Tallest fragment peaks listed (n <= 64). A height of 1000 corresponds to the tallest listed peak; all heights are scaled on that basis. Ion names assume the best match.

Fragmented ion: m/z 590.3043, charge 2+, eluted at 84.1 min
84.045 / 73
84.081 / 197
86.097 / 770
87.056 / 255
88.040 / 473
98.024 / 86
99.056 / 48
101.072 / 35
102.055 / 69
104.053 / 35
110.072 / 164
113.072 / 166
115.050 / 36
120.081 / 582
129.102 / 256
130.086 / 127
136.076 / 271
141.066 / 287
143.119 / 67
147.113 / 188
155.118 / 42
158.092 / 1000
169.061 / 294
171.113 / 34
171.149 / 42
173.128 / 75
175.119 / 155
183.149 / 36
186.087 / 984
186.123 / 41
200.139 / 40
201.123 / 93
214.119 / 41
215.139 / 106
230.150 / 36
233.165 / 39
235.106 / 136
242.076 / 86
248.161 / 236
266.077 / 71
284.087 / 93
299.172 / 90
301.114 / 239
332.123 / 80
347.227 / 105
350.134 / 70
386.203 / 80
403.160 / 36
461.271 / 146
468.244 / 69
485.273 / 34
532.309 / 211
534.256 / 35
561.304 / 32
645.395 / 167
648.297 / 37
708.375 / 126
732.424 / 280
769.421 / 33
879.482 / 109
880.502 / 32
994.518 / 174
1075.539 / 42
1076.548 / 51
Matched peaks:
ion	m/z
a2	158.09
b2	186.09
immonium L/I	86.10
immonium F	120.08
immonium D	88.04
b2-NH3	169.06
y7	732.42
y1-H2O	129.10
a1	87.06
b3	301.11
y2	248.16
y5	532.31
immonium K-NH3	84.08
y1	147.11
y9	994.52
y6	645.40
y4	461.27
int(FS)	235.11
y1-NH3	130.09
y8	879.48
y3	347.23
int(SL)	201.12
b3-NH3	284.09
int(LAN)	299.17
int(SLAN)	386.20
int(DFS-H2O)	332.12
int(SL-CO)	173.13
int(DFS)	350.13
int(NV-CO)	186.12
int(NV)	214.12
b6	648.30
y2-H2O	230.15
Peptide call: NADFSLANVTK
Assignment confidence: very strong, 99%
Modifications: none
Error: +0.8 ppm
Explained intensity: 76%
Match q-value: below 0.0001

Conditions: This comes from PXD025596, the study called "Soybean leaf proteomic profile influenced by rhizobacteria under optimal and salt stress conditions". The sample under study is from Glycine max. Protein digestion was performed with trypsin. Recorded on Q Exactive HF.